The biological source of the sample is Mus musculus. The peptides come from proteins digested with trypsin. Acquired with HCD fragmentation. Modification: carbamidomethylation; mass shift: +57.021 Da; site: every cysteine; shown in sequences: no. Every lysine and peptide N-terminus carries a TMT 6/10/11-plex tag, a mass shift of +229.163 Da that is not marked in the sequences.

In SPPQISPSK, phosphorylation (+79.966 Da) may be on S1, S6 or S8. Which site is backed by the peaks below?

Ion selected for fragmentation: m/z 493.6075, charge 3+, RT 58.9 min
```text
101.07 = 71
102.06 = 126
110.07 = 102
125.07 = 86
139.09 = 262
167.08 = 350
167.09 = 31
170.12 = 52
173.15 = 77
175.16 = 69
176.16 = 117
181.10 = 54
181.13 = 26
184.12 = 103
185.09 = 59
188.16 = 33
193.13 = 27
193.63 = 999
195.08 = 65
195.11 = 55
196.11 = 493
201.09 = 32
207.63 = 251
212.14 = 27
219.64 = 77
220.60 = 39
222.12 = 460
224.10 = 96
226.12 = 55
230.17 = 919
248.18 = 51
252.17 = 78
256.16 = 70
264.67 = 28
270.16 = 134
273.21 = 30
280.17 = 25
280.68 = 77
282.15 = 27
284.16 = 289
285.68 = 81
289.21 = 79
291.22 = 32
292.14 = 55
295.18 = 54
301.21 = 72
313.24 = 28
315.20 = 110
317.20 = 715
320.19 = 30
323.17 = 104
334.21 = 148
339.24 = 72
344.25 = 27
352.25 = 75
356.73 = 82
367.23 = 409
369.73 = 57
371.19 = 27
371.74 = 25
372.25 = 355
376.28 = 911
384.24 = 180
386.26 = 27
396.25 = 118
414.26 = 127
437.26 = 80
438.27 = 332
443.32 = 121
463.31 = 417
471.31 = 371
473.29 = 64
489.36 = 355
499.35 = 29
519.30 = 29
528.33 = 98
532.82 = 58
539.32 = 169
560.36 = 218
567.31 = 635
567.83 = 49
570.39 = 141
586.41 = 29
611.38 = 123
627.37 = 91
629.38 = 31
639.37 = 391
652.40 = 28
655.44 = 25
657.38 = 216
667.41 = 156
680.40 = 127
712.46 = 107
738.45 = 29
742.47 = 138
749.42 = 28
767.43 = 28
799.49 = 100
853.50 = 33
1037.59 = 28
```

When tested against y3++ at 280.68, y2 at 463.31 and y3 at 560.36, the placement at S6 holds and the placement at S8 does not. Take b1 at 317.20, b2 at 414.26 and b4 at 639.37: this evidence fits S6 and not S1. The site is S6: SPPQIS[+79.9663]PSK.

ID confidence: 99%
Assignments:
mz,ion
101.07,immonium Q
230.17,cleaved tag
280.68,y3++
289.21,a1
315.20,y4-H3PO4++
317.20,b1
323.17,int PPQ
371.74,y5-H3PO4++
376.28,y1
386.26,a2
414.26,b2
463.31,y2
532.82,y8-H3PO4++
560.36,y3
611.38,a4
629.38,y4-H3PO4
639.37,b4
742.47,y5-H3PO4